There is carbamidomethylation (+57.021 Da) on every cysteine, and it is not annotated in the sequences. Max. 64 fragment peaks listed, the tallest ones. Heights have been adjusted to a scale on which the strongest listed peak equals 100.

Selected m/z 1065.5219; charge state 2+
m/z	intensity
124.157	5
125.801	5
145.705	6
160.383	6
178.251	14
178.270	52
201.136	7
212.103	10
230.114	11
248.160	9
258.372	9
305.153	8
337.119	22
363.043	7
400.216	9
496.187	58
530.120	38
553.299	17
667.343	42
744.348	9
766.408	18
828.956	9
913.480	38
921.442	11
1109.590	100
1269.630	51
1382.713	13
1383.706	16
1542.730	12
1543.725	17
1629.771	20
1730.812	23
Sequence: TGIQTSCLCPVFVNTGFTK - confident, 99%
Chemical formula: C93H148N24O29S2
Calculated mass: 2129.0285 Da
Mass error: +0.3 ppm
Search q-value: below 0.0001
Taxon: Mus musculus
Observed mass: 2129.029 Da
Assignments: 248.160 is y2; 553.299 is y5; 667.343 is y6; 766.408 is y7; 913.480 is y8; 1109.590 is y10; 1269.630 is y11; 1382.713 is y12; 1542.730 is y13; 1629.771 is y14; 1730.812 is y15; 400.216 is b4; 921.442 is y16-NH3++; 212.103 is int QT-H2O; 230.114 is int QT; 1383.706 is y12 M+1; 1543.725 is y13 M+1

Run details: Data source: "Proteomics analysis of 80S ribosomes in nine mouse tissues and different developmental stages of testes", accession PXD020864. This sample is of Mus musculus origin. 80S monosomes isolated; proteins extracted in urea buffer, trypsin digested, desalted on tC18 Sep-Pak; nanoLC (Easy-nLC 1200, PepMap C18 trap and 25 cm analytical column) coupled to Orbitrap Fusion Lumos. Sample conditions: material: liver; time: adult; extract: 80S ribosome (monosome) proteins. The sample was digested using trypsin. Peptides were fragmented with HCD and the spectra were recorded on Orbitrap Fusion Lumos.